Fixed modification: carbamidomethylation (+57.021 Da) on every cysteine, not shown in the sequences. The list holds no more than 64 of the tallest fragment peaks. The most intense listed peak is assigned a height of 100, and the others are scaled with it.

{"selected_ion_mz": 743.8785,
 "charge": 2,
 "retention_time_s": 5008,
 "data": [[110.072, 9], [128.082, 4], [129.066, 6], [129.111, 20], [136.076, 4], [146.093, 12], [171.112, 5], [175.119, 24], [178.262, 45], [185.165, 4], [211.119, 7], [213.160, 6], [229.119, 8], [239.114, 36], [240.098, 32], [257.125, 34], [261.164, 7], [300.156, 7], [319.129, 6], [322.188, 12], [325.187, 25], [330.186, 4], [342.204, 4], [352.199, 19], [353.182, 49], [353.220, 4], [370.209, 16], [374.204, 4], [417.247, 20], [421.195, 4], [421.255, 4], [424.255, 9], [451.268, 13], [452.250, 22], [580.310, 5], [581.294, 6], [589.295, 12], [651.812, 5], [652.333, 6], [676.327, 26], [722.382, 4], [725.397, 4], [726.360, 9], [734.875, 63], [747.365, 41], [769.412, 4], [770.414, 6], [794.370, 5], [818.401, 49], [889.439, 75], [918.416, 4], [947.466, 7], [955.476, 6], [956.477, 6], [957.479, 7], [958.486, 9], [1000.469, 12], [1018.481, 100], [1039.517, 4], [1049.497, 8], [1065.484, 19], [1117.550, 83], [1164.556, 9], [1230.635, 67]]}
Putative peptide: QQIVEAAASGDLER
P(correct): 99%
Other contenders: none found
Modifications: none
Mass error: +0.1 ppm
Explained intensity: 74%
Cleavages seen: 10 of 13
Neutral mass: 1485.742 Da
Order taken from the database: G10-D11, L12-E13
Fragment matches: [(175.12, "y1"), (185.17, "IV-CO internal"), (213.16, "IV internal"), (229.12, "VE internal"), (239.11, "b2-H2O"), (240.10, "b2-NH3"), (257.13, "b2"), (300.16, "VEA internal"), (342.20, "IVE internal"), (352.20, "b3-H2O"), (353.18, "b3-NH3"), (370.21, "b3"), (417.25, "y3"), (451.27, "b4-H2O"), (452.25, "b4-NH3"), (580.31, "b5-H2O"), (581.29, "b5-NH3"), (589.30, "y5"), (652.33, "b6-NH3"), (676.33, "y6"), (722.38, "b7-H2O"), (734.88, "prec-H2O^2"), (747.37, "y7"), (818.40, "y8"), (889.44, "y9"), (1000.47, "y10-H2O"), (1018.48, "y10"), (1117.55, "y11"), (1230.64, "y12")]

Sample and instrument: Sample from Rhizobium etli CFN 42. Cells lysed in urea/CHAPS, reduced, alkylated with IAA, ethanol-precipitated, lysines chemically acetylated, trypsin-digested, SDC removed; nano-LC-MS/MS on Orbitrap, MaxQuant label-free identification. Experimental condition: strain: CFN42; material: free-living cells; setting: free-living culture; time: 6 h growth; medium: minimal medium with ammonium chloride and succinate. The proteins had been digested by trypsin. These are HCD spectra acquired on LTQ.